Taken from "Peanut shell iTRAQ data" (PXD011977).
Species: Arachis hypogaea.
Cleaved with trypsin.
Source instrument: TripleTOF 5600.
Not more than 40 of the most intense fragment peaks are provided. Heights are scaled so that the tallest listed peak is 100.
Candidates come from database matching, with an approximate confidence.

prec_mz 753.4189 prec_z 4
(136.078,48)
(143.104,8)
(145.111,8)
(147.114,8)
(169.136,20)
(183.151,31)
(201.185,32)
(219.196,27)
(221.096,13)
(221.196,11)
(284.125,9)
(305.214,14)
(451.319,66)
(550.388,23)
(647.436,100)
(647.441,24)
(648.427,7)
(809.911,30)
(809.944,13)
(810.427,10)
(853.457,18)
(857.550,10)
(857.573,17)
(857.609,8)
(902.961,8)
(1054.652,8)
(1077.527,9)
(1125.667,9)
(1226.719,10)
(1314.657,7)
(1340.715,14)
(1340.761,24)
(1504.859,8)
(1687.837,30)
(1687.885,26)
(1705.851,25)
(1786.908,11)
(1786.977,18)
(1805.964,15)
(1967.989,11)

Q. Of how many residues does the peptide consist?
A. The peptide is 19 residues long.

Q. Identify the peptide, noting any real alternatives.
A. [iTRAQ8plex]-TK[iTRAQ8plex]SEATNYDSVYGEPIPVK[iTRAQ8plex] (confidence 99%)

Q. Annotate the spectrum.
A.
451.319,y1 +K[iTRAQ8plex]
550.388,y2 +V
647.441,y3 +P
857.573,y5 +PI
1054.652,b4
1125.667,b5 +A
1226.719,b6 +T
1340.761,b7 +N
809.944,b9++ +YD
1705.851,b10 +S
853.457,b10++
1967.989,b12 +VY
1077.527,b14++ +GE
1687.885,b10-H2O
1786.977,b11-H2O
284.125,internal GEP
136.078,imm. Y
305.214,tag ion

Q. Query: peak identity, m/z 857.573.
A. The peak at m/z 857.573 is assigned to y5, which represents the last 5 residues (PIPVK), charge 1+.

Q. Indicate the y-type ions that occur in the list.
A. y1, y2, y3 and y5.